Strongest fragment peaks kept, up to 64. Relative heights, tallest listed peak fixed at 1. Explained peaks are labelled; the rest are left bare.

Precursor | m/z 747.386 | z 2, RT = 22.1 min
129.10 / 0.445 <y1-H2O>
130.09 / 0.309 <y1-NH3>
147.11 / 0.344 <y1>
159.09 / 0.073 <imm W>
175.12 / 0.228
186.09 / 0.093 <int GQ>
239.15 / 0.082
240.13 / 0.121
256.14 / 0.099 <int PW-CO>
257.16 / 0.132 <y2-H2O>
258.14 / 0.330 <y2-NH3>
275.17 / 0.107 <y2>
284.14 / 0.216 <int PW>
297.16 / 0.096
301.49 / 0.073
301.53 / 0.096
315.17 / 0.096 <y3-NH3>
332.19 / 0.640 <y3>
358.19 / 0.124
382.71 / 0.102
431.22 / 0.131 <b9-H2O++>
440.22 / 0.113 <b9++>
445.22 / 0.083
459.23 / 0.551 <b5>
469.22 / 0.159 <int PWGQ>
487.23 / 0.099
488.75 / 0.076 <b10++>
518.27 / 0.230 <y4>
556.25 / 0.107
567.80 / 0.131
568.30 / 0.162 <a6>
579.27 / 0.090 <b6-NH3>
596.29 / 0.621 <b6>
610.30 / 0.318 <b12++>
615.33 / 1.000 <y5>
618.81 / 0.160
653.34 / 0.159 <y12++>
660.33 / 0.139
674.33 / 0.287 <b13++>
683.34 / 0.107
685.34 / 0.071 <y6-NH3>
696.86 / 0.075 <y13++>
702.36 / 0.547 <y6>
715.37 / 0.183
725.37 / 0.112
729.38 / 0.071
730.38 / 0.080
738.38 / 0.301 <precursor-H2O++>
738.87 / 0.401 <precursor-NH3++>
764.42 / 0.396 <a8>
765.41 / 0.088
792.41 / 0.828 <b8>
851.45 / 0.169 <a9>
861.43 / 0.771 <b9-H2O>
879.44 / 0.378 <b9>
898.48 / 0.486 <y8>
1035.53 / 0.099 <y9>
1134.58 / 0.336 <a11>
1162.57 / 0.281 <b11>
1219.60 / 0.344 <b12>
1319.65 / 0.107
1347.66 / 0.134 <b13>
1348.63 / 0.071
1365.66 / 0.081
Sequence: TSGGRHPVSPWGQK [very strong, 99%]
Mods: none | Elemental formula: C65H100N22O19 | Monoisotopic mass: 1492.7535 Da | Intensity explained: 83% | Backbone bonds with an ion: 10 of 13 | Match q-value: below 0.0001 | From protein: Large ribosomal subunit protein uL2 (rplB, A0ABY6IB14) | Residues: 240-253 | Taxon: Streptomyces peucetius

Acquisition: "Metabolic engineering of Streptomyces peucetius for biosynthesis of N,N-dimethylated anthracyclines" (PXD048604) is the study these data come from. Sampled organism(s): Streptomyces peucetius subsp. caesius. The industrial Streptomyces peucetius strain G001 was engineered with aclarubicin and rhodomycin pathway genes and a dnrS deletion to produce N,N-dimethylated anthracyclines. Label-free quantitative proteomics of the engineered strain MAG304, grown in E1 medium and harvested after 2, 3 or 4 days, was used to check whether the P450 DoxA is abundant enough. Digest: trypsin. Recorded with HCD fragmentation (instrument: Q Exactive HF).